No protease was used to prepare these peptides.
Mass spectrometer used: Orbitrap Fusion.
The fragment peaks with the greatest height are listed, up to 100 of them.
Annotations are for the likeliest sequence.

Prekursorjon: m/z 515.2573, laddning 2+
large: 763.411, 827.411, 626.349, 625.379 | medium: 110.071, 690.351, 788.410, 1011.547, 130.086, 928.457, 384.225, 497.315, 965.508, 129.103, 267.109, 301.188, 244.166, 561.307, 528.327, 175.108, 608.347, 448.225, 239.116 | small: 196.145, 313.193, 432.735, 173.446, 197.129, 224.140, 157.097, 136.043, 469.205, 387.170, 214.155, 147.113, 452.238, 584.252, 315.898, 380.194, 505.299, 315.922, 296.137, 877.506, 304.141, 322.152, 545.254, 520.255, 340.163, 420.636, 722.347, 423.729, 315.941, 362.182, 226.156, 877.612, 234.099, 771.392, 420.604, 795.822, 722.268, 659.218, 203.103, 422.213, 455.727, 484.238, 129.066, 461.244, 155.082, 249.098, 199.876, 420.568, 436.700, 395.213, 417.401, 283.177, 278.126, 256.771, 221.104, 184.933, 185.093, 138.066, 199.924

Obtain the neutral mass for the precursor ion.
The m/z less the proton mass (1.00728), all multiplied by 2, is 1028.500 Da.

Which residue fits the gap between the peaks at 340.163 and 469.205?
With a residue mass of 129.043, glutamate (E) matches the gap of 129.042.

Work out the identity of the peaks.
* 147.113 = y1
* 244.166 = y2
* 301.188 = y3
* 448.225 = y4
* 561.307 = y5
* 690.351 = y6
* 827.411 = y7
* 928.457 = y8
* 203.103 = b2
* 340.163 = b3
* 469.205 = b4
* 129.103 = y1-H2O
* 130.086 = y1-NH3
* 226.156 = y2-H2O
* 283.177 = y3-H2O
* 384.225 = y4-CH4SO
* 626.349 = y6-CH4SO
* 763.411 = y7-CH4SO
* 455.727 = y8-H2O++
* 185.093 = b2-H2O
* 322.152 = b3-H2O
* 722.347 = b7-CH4SO
* 175.108 = a2
* 362.182 = internal HEI-H2O
* 380.194 = internal HEI
* 110.071 = H immonium

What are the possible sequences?
TTHEIM(ox)GPK
Match confidence: confident

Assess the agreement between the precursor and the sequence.
The deviation from the calculated m/z of 515.2553 is +3.8 ppm.

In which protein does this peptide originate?
Phosphatidylinositol-binding clathrin assembly protein (PICALM, Q13492), residues 30 to 38.

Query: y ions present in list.
y1, y2, y3, y4, y5, y6, y7 and y8.

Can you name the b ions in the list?
b2, b3 and b4.